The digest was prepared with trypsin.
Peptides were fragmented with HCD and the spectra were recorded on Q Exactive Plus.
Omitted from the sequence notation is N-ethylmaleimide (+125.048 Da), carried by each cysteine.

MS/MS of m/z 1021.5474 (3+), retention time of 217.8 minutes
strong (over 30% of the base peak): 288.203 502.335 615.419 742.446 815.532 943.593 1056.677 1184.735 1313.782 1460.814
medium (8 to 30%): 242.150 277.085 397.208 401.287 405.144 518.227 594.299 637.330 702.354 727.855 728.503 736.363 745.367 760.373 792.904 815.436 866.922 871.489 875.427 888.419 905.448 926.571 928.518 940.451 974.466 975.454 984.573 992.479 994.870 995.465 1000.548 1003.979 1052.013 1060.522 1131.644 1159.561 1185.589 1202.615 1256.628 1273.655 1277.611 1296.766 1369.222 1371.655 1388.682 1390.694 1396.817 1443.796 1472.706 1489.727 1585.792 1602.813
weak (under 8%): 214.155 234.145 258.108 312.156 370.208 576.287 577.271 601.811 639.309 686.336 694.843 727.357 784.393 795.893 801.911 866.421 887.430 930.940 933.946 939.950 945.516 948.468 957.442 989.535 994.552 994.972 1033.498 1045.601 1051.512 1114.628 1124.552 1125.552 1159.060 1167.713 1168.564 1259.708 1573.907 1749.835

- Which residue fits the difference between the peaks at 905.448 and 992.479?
  Gap of 87.031 observed, consistent with residue mass 87.032 for serine (S).

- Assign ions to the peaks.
  943.593 → y8
815.532 → y7
502.335 → y4
1056.677 → y9
615.419 → y5
1313.782 → y11
1184.735 → y10
288.203 → y2
1460.814 → y12
401.287 → y3
992.479 → b9
736.363 → b14-H2O^2
728.503 → y6
745.367 → b14^2
1273.655 → b12
975.454 → b9-NH3
1602.813 → b15
905.448 → b8
405.144 → internal M(ox)EQ
1396.817 → y12-CH4SO
1388.682 → b13
1003.979 → b18^2
1202.615 → b11
1585.792 → b15-NH3
1256.628 → b12-NH3
277.085 → internal M(ox)E
1060.522 → b19^2
1052.013 → b19-NH3^2
1371.655 → b13-NH3
1159.561 → b21-NH3^2
974.466 → b9-H2O
1185.589 → b11-NH3
792.904 → b15-H2O^2
594.299 → b5
875.427 → b16^2
242.150 → b2
995.465 → b18-NH3^2
1489.727 → b14
888.419 → b8-NH3
940.451 → b17^2+i
637.330 → b12^2
397.208 → internal PLAD
1472.706 → b14-NH3
866.922 → b16-NH3^2
518.227 → internal LM(ox)EQ
1443.796 → y12-NH3
926.571 → y8-NH3
694.843 → b13^2
939.950 → b17^2
801.911 → b15^2
576.287 → b5-H2O
1167.713 → y10-NH3
370.208 → b3
994.972 → b18-H2O^2
214.155 → a2
312.156 → internal PDV
601.811 → b11^2
866.421 → b16-H2O^2
1051.512 → b19-H2O^2
258.108 → internal EQ
930.940 → b17-H2O^2
1573.907 → y13
686.336 → b13-NH3^2
887.430 → b8-H2O
1749.835 → b16
1159.060 → b21-H2O^2
1124.552 → b20^2
577.271 → b5-NH3

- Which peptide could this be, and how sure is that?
  1. QLQSHPDVSPLADTLM(ox)EQLQSIITILR (prob. 0.99)

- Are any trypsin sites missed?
  Zero.